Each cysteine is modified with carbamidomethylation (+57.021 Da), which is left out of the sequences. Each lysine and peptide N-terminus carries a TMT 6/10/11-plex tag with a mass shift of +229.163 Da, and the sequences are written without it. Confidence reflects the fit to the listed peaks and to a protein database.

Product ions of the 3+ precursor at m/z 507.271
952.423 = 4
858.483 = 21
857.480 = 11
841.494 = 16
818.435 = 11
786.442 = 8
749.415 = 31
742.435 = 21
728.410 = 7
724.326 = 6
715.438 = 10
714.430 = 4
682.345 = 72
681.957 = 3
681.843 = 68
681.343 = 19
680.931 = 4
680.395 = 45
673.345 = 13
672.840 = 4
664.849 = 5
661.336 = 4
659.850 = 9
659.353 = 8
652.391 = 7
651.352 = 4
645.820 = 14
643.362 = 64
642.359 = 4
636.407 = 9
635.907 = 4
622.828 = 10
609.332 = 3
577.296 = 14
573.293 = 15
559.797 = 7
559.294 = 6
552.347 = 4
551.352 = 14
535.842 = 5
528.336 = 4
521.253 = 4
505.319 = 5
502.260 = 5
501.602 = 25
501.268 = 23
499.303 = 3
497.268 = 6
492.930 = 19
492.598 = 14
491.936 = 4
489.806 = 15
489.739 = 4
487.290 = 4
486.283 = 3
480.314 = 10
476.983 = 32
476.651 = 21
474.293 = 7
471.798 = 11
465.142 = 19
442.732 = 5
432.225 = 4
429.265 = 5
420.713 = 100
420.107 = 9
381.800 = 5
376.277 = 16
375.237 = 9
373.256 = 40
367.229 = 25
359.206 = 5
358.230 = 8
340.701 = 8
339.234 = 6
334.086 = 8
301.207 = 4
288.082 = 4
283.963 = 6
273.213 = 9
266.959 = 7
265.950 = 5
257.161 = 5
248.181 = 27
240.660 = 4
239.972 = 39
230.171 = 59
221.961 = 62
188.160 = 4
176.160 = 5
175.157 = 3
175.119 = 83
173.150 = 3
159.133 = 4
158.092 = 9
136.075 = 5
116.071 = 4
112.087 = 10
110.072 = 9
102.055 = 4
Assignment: HIAEVSQEVTR, carrying a sodium ion in place of a proton (+21.982 Da) at an undetermined site
Estimated probability: 90%
Protein: Syntaxin-binding protein 1 (Stxbp1, O08599)
Observed mass: 1518.791 Da
Annotated peaks: [(175.119, "y1"), (375.237, "y3"), (420.713, "y7++"), (577.296, "y10++"), (367.229, "b1"), (480.314, "b2"), (240.660, "b2++"), (551.352, "b3"), (680.395, "b4"), (340.701, "b4++"), (573.293, "b8++"), (622.828, "b9++"), (673.345, "b10++"), (158.092, "y1-NH3"), (724.326, "y6-NH3"), (339.234, "a1"), (501.268, "prec-H2O+++"), (501.602, "prec-NH3+++"), (102.055, "Imm-E"), (110.072, "Imm-H"), (112.087, "Imm-R-NH3"), (230.171, "cleaved tag")]

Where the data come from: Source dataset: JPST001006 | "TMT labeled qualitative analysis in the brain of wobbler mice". The sample under study is from Mus musculus. Cleaved with trypsin. Source instrument: Q Exactive.